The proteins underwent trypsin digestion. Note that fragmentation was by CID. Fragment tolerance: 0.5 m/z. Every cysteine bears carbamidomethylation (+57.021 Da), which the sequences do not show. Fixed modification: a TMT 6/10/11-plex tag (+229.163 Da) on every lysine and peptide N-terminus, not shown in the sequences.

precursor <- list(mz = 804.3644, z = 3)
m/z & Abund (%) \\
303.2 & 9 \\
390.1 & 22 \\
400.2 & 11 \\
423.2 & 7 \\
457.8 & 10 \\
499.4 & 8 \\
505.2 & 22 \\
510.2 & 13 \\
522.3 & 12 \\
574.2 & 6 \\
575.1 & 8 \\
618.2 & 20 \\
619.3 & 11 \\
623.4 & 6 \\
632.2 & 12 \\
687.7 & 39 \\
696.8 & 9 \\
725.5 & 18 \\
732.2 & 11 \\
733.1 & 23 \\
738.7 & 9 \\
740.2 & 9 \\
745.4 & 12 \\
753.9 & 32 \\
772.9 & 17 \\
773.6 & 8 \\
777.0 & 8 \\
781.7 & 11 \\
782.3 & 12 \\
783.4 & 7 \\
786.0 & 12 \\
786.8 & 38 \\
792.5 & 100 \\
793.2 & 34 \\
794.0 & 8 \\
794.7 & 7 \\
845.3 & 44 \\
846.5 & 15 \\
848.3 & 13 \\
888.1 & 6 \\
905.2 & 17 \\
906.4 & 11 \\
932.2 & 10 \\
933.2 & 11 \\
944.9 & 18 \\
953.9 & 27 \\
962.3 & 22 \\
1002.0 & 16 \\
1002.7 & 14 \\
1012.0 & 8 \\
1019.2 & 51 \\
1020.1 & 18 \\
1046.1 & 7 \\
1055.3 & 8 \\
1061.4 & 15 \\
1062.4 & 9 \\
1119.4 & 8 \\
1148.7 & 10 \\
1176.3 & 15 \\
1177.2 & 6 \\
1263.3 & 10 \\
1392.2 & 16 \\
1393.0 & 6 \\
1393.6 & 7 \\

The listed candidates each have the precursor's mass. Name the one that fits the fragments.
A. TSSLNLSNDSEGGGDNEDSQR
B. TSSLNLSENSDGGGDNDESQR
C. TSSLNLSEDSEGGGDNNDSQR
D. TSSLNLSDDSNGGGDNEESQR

Pick C, TSSLNLSEDSEGGGDNNDSQR. b and y ion matches: 11 for A, 12 for B, 23 for C and 10 for D.

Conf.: very strong
What each peak is:
1019.2: y10
845.3: b6
687.7: b11-H2O++
753.9: b13++
953.9: y18++ or b17++
733.1: y6
390.1: y3
505.2: b3 or y4
962.3: y9
618.2: b4 or y12++
944.9: b17-H2O++ or y18-H2O++
725.5: b12++
1020.1: y10 13C
905.2: y8
846.5: b6 13C
1176.3: b9
1061.4: b8
848.3: y7
510.2: y10++
632.2: b10++
782.3: b14++
732.2: b5
1263.3: b10
932.2: b7
740.2: y14++
1062.4: b8 13C
303.2: y2
696.8: b11++
1119.4: b20++
1055.3: b19++
575.1: y11++
423.2: b6++
1177.2: b9 13C
623.4: b10-H2O++